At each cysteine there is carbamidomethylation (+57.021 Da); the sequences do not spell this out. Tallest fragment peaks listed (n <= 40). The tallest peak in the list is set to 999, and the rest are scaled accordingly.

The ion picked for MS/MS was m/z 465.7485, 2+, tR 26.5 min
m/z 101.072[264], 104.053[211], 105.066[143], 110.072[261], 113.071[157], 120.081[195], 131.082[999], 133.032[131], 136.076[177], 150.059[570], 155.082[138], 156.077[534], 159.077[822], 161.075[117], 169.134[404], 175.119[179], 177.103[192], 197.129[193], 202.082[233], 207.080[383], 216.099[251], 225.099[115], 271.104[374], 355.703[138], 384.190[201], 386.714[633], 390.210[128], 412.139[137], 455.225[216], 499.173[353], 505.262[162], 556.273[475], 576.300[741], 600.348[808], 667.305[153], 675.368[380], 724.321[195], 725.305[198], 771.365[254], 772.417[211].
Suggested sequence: TGPVATEGAK
How sure: good
Close rivals: none found
Matched intensity: 32%; Bonds covered: 4 of 9; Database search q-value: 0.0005; Measured neutral mass: 929.482 Da
Fragment assignments: 131.08 -> a2 | 159.08 -> b2 | 386.71 -> y8++ | 505.26 -> y5 | 576.30 -> y6 | 675.37 -> y7 | 772.42 -> y8

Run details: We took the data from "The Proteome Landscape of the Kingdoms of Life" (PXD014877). The sample: organism: Gallus gallus; fraction: high-pH fraction 7. The proteins had been digested by trypsin. MS/MS on Q Exactive, fragmentation by HCD.